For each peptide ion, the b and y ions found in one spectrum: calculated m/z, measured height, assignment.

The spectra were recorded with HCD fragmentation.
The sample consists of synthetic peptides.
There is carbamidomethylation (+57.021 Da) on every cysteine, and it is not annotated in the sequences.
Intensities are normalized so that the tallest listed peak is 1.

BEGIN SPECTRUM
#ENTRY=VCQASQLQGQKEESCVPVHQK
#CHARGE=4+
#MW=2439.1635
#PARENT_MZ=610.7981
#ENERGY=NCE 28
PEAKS
picco 147.113: 0.10 (y1)
picco 260.106: 0.52 (b2)
picco 275.171: 0.05 (y2)
picco 304.679: 0.37 (y5(2+))
picco 388.165: 0.10 (b3)
picco 412.230: 0.13 (y3)
picco 434.229: 0.04 (y7(2+))
picco 459.202: 0.09 (b4)
picco 606.788: 0.22 (y10(2+))
picco 608.352: 1.00 (y5)
picco 661.330: 0.14 (y17(3+))
picco 670.835: 0.09 (y11(2+))
picco 674.293: 0.11 (b6)
picco 679.330: 0.06 (b12(2+))
picco 685.009: 0.21 (y18(3+))
picco 707.420: 0.07 (y6)
picco 722.674: 0.20 (b19(3+))
picco 727.695: 0.36 (y19(3+))
picco 743.851: 0.08 (b13(2+))
picco 763.375: 0.25 (y13(2+))
picco 781.039: 0.20 (y20(3+))
picco 787.367: 0.16 (b14(2+))
picco 787.377: 0.16 (b7)
picco 827.404: 0.18 (y14(2+))
picco 867.383: 0.08 (b15(2+))
picco 883.946: 0.12 (y15(2+))
picco 954.483: 0.05 (y8)
picco 991.492: 0.09 (y17(2+))
END SPECTRUM

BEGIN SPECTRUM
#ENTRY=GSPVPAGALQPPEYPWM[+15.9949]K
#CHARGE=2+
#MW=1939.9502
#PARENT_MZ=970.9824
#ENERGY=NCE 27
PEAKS
picco 147.113: 0.01 (y1)
picco 242.114: 0.17 (b3)
picco 294.148: 0.03 (y2)
picco 341.182: 0.12 (b4)
picco 438.235: 0.01 (b5)
picco 480.228: 0.01 (y3)
picco 509.272: 0.03 (b6)
picco 566.293: 0.02 (b7)
picco 577.280: 0.19 (y4)
picco 637.330: 0.05 (b8)
picco 740.344: 0.07 (y5)
picco 750.414: 0.06 (b9)
picco 800.895: 0.67 (y14(2+))
picco 869.386: 0.01 (y6)
picco 878.473: 0.24 (b10)
picco 898.956: 0.11 (y16(2+))
picco 966.439: 0.05 (y7)
picco 1063.492: 1.00 (y8)
picco 1191.550: 0.08 (y9)
picco 1201.621: 0.01 (b13)
picco 1304.634: 0.09 (y10)
picco 1364.684: 0.04 (b14)
picco 1375.672: 0.03 (y11)
picco 1432.693: 0.06 (y12)
picco 1503.730: 0.04 (y13)
picco 1600.783: 0.40 (y14)
picco 1699.851: 0.01 (y15)
END SPECTRUM

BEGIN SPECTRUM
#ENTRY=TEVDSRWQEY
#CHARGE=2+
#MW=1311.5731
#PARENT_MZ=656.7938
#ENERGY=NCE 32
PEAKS
picco 182.081: 0.21 (y1)
picco 231.098: 1.00 (b2)
picco 311.124: 0.01 (y2)
picco 330.166: 0.04 (b3)
picco 439.182: 0.01 (y3)
picco 445.193: 0.02 (b4)
picco 688.326: 0.17 (b6)
picco 781.363: 0.07 (y5)
picco 868.395: 0.70 (y6)
picco 874.405: 0.08 (b7)
picco 983.422: 0.73 (y7)
picco 1002.464: 0.19 (b8)
picco 1082.490: 0.93 (y8)
picco 1131.506: 0.08 (b9)
picco 1211.533: 0.06 (y9)
END SPECTRUM

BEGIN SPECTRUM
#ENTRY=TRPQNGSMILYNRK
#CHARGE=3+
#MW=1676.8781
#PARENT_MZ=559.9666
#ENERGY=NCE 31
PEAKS
picco 147.113: 0.12 (y1)
picco 258.156: 0.07 (b2)
picco 290.664: 0.07 (y4(2+))
picco 299.159: 0.03 (b5(2+))
picco 327.670: 0.08 (b6(2+))
picco 347.206: 0.23 (y5(2+))
picco 371.186: 0.18 (b7(2+))
picco 403.748: 0.16 (y6(2+))
picco 417.257: 0.19 (y3)
picco 436.706: 0.12 (b8(2+))
picco 469.268: 0.07 (y7(2+))
picco 483.267: 0.05 (b4)
picco 493.248: 0.12 (b9(2+))
picco 512.784: 0.02 (y8(2+))
picco 549.790: 0.03 (b10(2+))
picco 580.320: 0.86 (y4)
picco 597.310: 0.04 (b5)
picco 654.332: 0.12 (b6)
picco 693.404: 1.00 (y5)
picco 710.872: 0.08 (y12(2+))
picco 741.364: 0.45 (b7)
picco 766.394: 0.04 (b13(2+))
picco 806.488: 0.38 (y6)
picco 872.404: 0.80 (b8)
picco 937.529: 0.11 (y7)
picco 985.488: 0.30 (b9)
picco 1024.561: 0.04 (y8)
picco 1098.572: 0.05 (b10)
END SPECTRUM

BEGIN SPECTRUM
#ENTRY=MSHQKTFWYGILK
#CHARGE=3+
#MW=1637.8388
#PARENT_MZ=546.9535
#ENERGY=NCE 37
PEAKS
picco 147.113: 1.00 (y1)
picco 187.144: 0.03 (y3(2+))
picco 219.080: 0.12 (b2)
picco 260.197: 0.82 (y2)
picco 356.139: 0.20 (b3)
picco 357.174: 0.03 (b6(2+))
picco 373.281: 0.12 (y3)
picco 430.302: 0.53 (y4)
picco 484.197: 0.25 (b4)
picco 523.747: 0.06 (b8(2+))
picco 593.366: 0.70 (y5)
picco 612.292: 0.12 (b5)
picco 633.790: 0.07 (b10(2+))
picco 713.340: 0.06 (b6)
picco 754.406: 0.04 (y12(2+))
picco 779.445: 0.38 (y6)
picco 860.408: 0.05 (b7)
picco 926.513: 0.15 (y7)
picco 1027.561: 0.12 (y8)
picco 1046.488: 0.04 (b8)
picco 1155.656: 0.09 (y9)
picco 1283.715: 0.05 (y10)
END SPECTRUM